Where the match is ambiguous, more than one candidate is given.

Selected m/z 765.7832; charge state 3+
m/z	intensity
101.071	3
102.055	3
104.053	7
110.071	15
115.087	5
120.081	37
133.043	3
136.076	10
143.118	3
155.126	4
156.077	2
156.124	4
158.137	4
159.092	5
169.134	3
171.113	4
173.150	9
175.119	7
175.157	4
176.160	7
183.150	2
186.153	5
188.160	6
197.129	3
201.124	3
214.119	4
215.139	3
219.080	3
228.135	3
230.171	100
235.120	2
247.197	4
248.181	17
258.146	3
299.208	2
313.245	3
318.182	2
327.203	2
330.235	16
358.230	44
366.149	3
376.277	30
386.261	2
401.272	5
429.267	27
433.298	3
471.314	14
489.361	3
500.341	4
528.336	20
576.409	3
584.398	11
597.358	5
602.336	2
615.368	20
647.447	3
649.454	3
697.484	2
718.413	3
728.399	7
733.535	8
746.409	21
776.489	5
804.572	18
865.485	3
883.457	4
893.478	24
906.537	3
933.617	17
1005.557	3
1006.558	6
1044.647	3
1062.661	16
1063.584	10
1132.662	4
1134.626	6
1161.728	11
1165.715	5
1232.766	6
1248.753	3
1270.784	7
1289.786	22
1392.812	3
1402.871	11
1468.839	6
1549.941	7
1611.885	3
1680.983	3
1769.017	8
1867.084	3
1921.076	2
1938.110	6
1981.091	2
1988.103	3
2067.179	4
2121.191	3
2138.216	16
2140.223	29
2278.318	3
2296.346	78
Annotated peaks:
| m/z | ion |
|---|---|
| 230.171 | cleaved tag |
| 358.230 | b1 |
| 120.081 | imm(F) |
| 376.277 | y1 |
| 429.267 | b2 |
| 893.478 | b6 |
| 1289.786 | y8 |
| 746.409 | b5 |
| 528.336 | b3 |
| 615.368 | b4 |
| 804.572 | y3 |
| 933.617 | y4 |
| 330.235 | a1 |
| 1062.661 | y5 |
| 1161.728 | y6 |
| 1402.871 | y9 |
| 1063.584 | b8 |
| 733.535 | y2 |
| 728.399 | b5-H2O |
| 104.053 | imm(M) |
| 1549.941 | y10 |
| 1006.558 | b7 |
| 1232.766 | y7 |
| 1134.626 | b9 |
| 1938.110 | y14 |
| 597.358 | b4-H2O |
| 401.272 | a2 |
| 171.113 | internal-AV |
| 500.341 | a3 |
| 1680.983 | y11 |
| 101.071 | imm(Q) |
| 228.135 | internal-GAV |
| 258.146 | internal-AVS |
| 1867.084 | y13 |
| 143.118 | internal-AV-CO |
| 1044.647 | y5-H2O |
| 718.413 | a5 |
| 865.485 | a6 |
| 219.080 | internal-SM |
| 366.149 | internal-SMF |
| 102.055 | imm(E) |
| 318.182 | internal-FLG |
| 1921.076 | y14-NH3 |
Candidates:
#1 (tmt)-QAVSMFLGAVEEAK(tmt)K(tmt) (0.99)
PTMs: a TMT 6/10/11-plex tag on the N-terminus, a TMT 6/10/11-plex tag on K14 and a TMT 6/10/11-plex tag on K15
Calculated monoisotopic mass: 2294.3277 Da
Share of listed intensity explained: 59%
Bond coverage: 14 of 14
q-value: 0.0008
From protein: Alpha-aminoadipic semialdehyde dehydrogenase (ALDH7A1, P49419)
Neutral mass: 2294.328 Da

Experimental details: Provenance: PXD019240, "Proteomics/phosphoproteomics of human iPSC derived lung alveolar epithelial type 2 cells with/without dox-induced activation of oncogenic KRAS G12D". The sample was taken from Homo sapiens. The sample: strain: iPSC line with NKX2-1 GFP and SFTPC tdTomato reporters; material: iPSC-derived alveolar epithelial type 2 cells; genotype: doxycycline-inducible KRAS G12D in AAVS1; extract: whole proteome; tmt mix: doxycycline vs vehicle. Enzymatic digestion was performed using trypsin. Analysis was carried out on Q Exactive HF-X. The peak lists were processed by MaxQuant, which moves fragments of known charge to their 1+ m/z.